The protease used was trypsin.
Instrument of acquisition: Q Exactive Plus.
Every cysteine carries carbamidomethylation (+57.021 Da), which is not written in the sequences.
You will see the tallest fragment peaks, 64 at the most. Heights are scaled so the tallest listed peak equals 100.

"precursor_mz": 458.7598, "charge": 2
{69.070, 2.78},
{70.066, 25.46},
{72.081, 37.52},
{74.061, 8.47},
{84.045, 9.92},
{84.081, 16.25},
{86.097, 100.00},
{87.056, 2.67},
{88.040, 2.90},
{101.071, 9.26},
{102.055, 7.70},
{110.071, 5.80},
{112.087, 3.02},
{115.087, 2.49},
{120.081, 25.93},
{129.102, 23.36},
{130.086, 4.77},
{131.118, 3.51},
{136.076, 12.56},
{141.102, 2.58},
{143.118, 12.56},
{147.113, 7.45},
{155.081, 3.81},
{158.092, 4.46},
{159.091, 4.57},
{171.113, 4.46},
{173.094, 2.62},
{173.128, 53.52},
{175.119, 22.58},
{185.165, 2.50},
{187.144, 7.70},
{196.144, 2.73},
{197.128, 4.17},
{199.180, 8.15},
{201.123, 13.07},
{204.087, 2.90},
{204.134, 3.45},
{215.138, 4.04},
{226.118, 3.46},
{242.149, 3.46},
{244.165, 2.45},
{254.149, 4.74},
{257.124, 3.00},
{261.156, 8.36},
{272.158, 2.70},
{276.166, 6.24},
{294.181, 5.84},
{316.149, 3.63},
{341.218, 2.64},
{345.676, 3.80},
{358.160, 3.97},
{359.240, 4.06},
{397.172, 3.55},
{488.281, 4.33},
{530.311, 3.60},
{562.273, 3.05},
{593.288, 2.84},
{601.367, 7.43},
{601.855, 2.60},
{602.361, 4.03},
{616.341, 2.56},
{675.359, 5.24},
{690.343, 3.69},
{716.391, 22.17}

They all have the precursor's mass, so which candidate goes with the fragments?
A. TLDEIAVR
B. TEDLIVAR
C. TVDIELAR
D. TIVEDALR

Answer: C
Matched b and y ions: 3 for A, 1 for B, 7 for C and 3 for D.

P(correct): 99%
Labelled peaks: [(72.081, "Imm-V"), (74.061, "a1"), (84.045, "Imm-E-H2O"), (86.097, "Imm-L/I"), (88.040, "Imm-D"), (102.055, "Imm-E"), (112.087, "Imm-R-NH3"), (158.092, "y1-NH3"), (173.128, "a2"), (175.119, "y1"), (201.123, "b2"), (316.149, "b3"), (358.160, "int DIE"), (359.240, "y3"), (488.281, "y4"), (601.367, "y5"), (716.391, "y6")]